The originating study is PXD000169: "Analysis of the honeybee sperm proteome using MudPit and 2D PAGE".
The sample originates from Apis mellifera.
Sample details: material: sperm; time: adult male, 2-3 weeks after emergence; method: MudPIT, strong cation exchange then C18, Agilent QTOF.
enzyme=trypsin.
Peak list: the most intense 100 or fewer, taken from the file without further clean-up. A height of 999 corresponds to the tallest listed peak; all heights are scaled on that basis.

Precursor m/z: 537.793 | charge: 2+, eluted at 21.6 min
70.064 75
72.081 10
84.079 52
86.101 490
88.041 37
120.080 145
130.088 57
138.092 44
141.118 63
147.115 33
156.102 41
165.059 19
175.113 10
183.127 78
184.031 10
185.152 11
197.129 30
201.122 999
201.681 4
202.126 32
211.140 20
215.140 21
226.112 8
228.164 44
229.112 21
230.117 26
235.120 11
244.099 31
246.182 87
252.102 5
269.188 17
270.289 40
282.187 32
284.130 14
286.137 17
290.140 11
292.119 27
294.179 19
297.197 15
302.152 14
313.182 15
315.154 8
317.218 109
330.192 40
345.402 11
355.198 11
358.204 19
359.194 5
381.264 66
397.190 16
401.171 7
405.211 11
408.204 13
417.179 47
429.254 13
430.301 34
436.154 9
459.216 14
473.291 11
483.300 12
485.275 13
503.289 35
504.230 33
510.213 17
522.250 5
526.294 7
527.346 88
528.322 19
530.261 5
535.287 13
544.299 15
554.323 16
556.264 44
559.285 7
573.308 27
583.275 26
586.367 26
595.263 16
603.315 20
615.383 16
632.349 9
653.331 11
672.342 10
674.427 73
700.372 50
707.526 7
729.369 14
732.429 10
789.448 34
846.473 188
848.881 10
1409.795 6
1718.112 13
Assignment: DLGDFPIAVK
Posterior probability: 99%
Molecular formula: C50H79N11O15; Calculated mass: 1073.5757 Da; Intensity explained: 53%; Bond coverage: 8 of 9; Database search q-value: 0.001; Source protein: Uncharacterized protein LOC100577015 (LOC100577015, A0A7M7MGS5); Protein positions: 30-39; Species: Apis mellifera; Order taken from the database: D1-L2
Assignments: 70.06 imm P, 72.08 imm V, 84.08 imm K-NH3, 88.04 a1, 120.08 imm F, 130.09 y1-NH3, 147.12 y1, 201.12 a2, 202.13 a2 isotope, 211.14 internal-PI, 229.11 b2, 246.18 y2, 286.14 b3, 317.22 y3, 401.17 b4, 417.18 internal-GDFP, 429.25 internal-FPIA, 430.30 y4, 527.35 y5, 674.43 y6, 789.45 y7, 846.47 y8